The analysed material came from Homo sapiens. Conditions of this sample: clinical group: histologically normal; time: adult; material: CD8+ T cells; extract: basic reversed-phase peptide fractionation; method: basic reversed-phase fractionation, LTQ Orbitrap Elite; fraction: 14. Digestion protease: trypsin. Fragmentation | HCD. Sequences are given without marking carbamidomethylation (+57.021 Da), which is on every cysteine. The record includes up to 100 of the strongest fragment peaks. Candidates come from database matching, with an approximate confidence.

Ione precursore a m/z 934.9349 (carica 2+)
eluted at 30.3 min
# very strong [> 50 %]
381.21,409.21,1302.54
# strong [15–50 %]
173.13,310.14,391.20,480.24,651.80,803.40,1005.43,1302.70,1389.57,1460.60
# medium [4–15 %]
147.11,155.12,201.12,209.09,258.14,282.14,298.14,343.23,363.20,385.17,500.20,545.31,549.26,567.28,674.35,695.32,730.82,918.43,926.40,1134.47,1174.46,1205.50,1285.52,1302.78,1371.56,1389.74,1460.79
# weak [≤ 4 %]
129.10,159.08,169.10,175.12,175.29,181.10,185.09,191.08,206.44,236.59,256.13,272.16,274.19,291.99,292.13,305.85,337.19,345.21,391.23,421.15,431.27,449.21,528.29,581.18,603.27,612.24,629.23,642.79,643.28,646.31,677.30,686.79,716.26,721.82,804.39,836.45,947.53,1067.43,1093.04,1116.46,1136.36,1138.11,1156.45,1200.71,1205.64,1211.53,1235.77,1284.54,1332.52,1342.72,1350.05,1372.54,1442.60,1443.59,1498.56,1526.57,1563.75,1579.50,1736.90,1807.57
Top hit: (pyro)-QPTVASPAESDEENRQK
Estimated probability: 99%
Modifications: cyclisation to pyroglutamate on the N-terminus
Mass error: +0.2 ppm
Share of listed intensity explained: 46%
Taxon: Homo sapiens
Interpreted peaks: y1-H2O 129.10 | y1 147.11 | a2 181.10 | b2-H2O 191.08 | b2 209.09 | int ASP 256.13 | y2-NH3 258.14 | int TVA 272.16 | a3 282.14 | b3-H2O 292.13 | int PAE 298.14 | b3 310.14 | a4 381.21 | int SPAE 385.17 | b4-H2O 391.20 | b4 409.21 | y3 431.27 | b5 480.24 | int PAESD 500.20 | y4-NH3 528.29 | y4 545.31 | b6-H2O 549.26 | b6 567.28 | y10^2 603.27 | y11-H2O^2 642.79 | y11-NH3^2 643.28 | b7-H2O 646.31 | y11^2 651.80 | y5 674.35 | y12^2 695.32 | y13-H2O^2 721.82 | y6 803.40 | y7 918.43